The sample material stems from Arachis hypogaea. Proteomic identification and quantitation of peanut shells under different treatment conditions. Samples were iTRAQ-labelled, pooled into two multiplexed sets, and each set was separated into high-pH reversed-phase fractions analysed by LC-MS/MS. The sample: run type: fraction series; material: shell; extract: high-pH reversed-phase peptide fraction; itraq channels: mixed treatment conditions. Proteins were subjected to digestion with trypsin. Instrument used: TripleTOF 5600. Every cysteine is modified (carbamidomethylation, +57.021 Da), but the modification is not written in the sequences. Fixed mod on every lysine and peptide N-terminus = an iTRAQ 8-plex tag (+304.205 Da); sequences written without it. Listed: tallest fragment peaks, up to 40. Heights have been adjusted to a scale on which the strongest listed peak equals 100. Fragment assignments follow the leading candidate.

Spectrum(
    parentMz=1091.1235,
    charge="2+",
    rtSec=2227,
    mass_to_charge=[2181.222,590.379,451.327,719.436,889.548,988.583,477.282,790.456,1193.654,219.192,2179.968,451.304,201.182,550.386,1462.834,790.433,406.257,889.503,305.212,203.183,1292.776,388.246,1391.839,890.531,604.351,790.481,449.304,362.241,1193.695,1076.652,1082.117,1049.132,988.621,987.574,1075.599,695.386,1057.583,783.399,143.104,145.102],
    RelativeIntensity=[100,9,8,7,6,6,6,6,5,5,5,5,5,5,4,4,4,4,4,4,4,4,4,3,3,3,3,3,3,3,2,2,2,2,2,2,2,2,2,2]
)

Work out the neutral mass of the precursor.
Take the m/z, subtract 1.00728, multiply what remains by 2, and you get 2180.232 Da.

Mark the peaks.
m/z 305.212: intact tag
m/z 406.257: b1
m/z 449.304: a2
m/z 451.327: y1
m/z 477.282: b2
m/z 550.386: y2
m/z 590.379: b3
m/z 719.436: b4
m/z 790.456: b5
m/z 889.548: b6
m/z 988.583: b7
m/z 1057.583: b8-H2O
m/z 1075.599: b8
m/z 1082.117: prec-H2O^2
m/z 1193.654: y8
m/z 1292.776: y9
m/z 1391.839: y10
m/z 1462.834: y11
m/z 2181.222: prec

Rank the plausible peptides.
TALEAVVSANEELVK
Chance of being right: 99%

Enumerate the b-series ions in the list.
b1, b2, b3, b4, b5, b6, b7 and b8.

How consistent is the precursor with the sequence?
From the calculated m/z, 1091.1330, an error of -8.7 ppm follows.

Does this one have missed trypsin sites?
It has none.

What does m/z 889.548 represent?
mz=889.548; ion=b6; description=the first 6 residues (TALEAV), charge 1+